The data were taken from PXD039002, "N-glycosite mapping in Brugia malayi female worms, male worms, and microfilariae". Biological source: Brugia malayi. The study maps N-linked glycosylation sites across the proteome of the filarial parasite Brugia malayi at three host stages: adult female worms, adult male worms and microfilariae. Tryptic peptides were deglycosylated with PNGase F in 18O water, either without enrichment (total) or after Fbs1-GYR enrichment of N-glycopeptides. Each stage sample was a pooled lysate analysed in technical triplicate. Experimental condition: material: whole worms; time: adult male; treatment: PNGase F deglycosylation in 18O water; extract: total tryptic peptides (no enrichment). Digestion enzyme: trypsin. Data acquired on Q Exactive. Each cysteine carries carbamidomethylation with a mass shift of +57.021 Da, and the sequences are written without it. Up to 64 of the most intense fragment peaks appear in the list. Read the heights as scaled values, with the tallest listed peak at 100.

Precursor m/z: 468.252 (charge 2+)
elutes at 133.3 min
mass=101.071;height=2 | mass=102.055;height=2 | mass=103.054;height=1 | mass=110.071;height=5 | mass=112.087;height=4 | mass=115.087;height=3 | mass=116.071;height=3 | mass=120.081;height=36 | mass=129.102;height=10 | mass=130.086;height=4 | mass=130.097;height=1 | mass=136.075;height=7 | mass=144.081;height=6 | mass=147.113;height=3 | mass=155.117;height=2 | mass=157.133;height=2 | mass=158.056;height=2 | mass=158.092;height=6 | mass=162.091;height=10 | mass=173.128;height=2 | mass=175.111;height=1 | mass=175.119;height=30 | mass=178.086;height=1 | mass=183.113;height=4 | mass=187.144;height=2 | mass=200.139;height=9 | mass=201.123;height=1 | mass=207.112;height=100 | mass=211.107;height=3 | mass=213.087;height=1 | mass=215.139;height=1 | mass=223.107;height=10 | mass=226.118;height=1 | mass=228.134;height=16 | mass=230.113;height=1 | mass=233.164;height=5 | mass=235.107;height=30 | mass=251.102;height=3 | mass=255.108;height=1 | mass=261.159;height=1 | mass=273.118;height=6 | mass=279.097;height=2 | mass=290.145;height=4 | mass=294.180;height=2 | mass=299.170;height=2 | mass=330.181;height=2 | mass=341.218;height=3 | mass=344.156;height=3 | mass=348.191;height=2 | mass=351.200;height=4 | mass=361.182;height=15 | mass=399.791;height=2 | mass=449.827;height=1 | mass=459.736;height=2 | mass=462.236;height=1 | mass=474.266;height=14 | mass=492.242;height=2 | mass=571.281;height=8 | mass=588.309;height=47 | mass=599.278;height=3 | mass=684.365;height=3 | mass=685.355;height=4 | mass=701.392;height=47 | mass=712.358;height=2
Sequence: SFINLADR (confident, 99%)
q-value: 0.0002
Explained peaks: {"112.087": "Imm-R-NH3", "120.081": "Imm-F", "158.092": "y1-NH3", "175.119": "y1", "200.139": "internal IN-CO", "207.112": "a2", "228.134": "internal IN", "233.164": "internal FI-CO", "235.107": "b2", "261.159": "internal FI", "273.118": "y2-NH3", "290.145": "y2", "299.170": "internal NLA", "330.181": "b3-H2O", "341.218": "internal INL", "344.156": "y3-NH3", "348.191": "b3", "351.200": "y6++", "361.182": "y3", "459.736": "precursor-NH3++", "462.236": "b4", "474.266": "y4", "571.281": "y5-NH3", "588.309": "y5", "684.365": "y6-NH3", "701.392": "y6"}